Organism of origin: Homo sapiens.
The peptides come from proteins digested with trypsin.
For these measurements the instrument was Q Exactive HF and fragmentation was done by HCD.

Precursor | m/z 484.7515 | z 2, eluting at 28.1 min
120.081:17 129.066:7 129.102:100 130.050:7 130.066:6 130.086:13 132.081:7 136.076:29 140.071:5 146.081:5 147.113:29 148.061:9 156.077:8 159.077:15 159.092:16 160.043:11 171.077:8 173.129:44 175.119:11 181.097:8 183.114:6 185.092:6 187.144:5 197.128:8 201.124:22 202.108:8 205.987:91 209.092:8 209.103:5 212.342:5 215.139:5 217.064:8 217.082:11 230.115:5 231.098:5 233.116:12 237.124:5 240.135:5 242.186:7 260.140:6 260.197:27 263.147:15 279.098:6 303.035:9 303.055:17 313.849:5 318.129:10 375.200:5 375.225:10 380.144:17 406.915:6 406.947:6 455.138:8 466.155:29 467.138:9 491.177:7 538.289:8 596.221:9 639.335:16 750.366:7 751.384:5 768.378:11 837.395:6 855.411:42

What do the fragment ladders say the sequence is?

The precursor ion (m/z 484.7515, charge 2+) has a neutral mass of 967.488 Da.

y series read C-terminus first; origin at water plus a proton (19.018):
y1 147.113: +128.095 = K
y2 260.197: +113.084 = L/I
y3 375.225: +115.028 = D
y4 538.289: +163.064 = Y
y5 639.335: +101.046 = T
y6 768.378: +129.043 = E
y7 855.411: +87.033 = S
Mass difference, last y ion to MH+: 113.08 = L/I

Match: ISETYDLK, calculated mass 967.486 Da. These steps cannot tell L from I.

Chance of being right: 0.99
Ions assigned: y1-H2O+ (129.102); a2+ (173.129); y7+ (855.411); y1+ (147.113); Imm-Y (136.076); y2+ (260.197); b2+ (201.124); int(TYD) (380.144); y5+ (639.335); y1-NH3+ (130.086); y6+ (768.378); int(SET) (318.129); y3+ (375.225); y4+ (538.289); y6-H2O+ (750.366); y2-H2O+ (242.186); b2-H2O+ (183.114); y7-H2O+ (837.395)